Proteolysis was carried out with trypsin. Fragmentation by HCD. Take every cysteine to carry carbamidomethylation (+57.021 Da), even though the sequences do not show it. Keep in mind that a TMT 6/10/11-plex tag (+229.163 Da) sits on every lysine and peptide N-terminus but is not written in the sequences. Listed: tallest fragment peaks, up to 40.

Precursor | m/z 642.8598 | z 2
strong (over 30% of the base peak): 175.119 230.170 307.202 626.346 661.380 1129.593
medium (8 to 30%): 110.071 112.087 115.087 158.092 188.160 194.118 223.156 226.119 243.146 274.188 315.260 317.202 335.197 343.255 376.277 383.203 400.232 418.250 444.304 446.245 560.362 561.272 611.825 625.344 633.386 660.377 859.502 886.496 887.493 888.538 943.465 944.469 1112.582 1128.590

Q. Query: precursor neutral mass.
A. It comes to 1283.705 Da, via (m/z − 1.00728) × 2.

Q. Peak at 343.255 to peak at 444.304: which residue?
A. That is a gap of 101.049, so it matches threonine (T) (residue mass 101.048).

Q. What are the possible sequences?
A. LTSEPQPQR (near certain)

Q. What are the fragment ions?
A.
ion	m/z
imm R-NH3	112.087
y1-NH3	158.092
y1	175.119
intact tag	230.170
a1	315.260
b1	343.255
y3-NH3	383.203
y3	400.232
b2	444.304
y5	625.344
b4	660.377

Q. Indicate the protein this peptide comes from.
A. Ras-related protein Rab-14 (RAB14, P61106), residues 202 to 210.